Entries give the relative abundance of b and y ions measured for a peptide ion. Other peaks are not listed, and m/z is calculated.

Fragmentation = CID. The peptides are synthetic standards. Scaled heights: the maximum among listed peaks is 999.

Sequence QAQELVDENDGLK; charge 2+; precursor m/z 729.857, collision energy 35
317.218 71 y3
328.162 48 b3
432.245 24 y4
457.204 48 b4
546.288 119 y5
566.280 48 y10^2+
570.288 95 b5
630.309 119 y11^2+
669.357 166 b6
675.331 166 y6
784.384 71 b7
790.358 999 y7
889.426 619 y8
913.426 24 b8
1002.510 262 y9
1131.553 166 y10
1142.496 48 b10
1259.611 71 y11
1312.602 48 b12

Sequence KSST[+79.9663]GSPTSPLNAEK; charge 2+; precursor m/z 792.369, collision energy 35
276.155 20 y2
303.166 20 b3
347.193 90 y3
363.147 40 b7^2+
379.706 10 y7^2+
413.671 30 b8^2+
457.187 90 b9^2+
461.235 80 y4
478.756 80 y9^2+
484.180 80 b4
522.272 60 y10^2+
541.202 90 b5
550.783 30 y11^2+
562.255 40 b11^2+
574.320 70 y5
619.277 250 b12^2+
628.234 619 b6
641.290 40 y12^2+
654.795 60 b13^2+
671.372 200 y6
684.806 140 y13^2+
719.317 190 b14^2+
725.287 589 b7
728.322 999 y14^2+
758.404 290 y7
826.334 20 b8
859.452 80 y8
913.366 60 b9
956.505 679 y9
1010.419 10 b10
1043.537 70 y10
1100.558 280 y11
1123.503 80 b11
1237.546 60 b12
1281.572 20 y12
1308.583 60 b13
1368.604 50 y13
1437.626 110 b14
1455.636 50 y14

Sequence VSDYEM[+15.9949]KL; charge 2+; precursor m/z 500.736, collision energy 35
187.108 259 b2
260.197 185 y2
268.641 37 y4^2+
302.135 92 b3
407.232 222 y3
435.189 574 b7^2+
451.202 148 y7^2+
465.198 92 b4
536.275 166 y4
594.241 55 b5
699.338 240 y5
741.276 204 b6
814.365 999 y6
869.371 130 b7
901.397 389 y7

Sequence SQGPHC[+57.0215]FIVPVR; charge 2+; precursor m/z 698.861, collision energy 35
216.098 20 b2
273.119 20 b3
274.187 40 y2
371.240 939 y3
470.309 490 y4
507.231 130 b5
513.745 10 b9^2+
514.279 629 y8^2+
562.271 20 b10^2+
562.805 350 y9^2+
583.393 270 y5
591.316 939 y10^2+
611.805 20 b11^2+
655.345 120 y11^2+
667.262 240 b6
730.461 430 y6
814.330 120 b7
890.492 699 y7
927.414 370 b8
1026.483 999 b9
1027.551 320 y8
1123.535 10 b10
1124.603 100 y9
1181.625 340 y10
1222.604 140 b11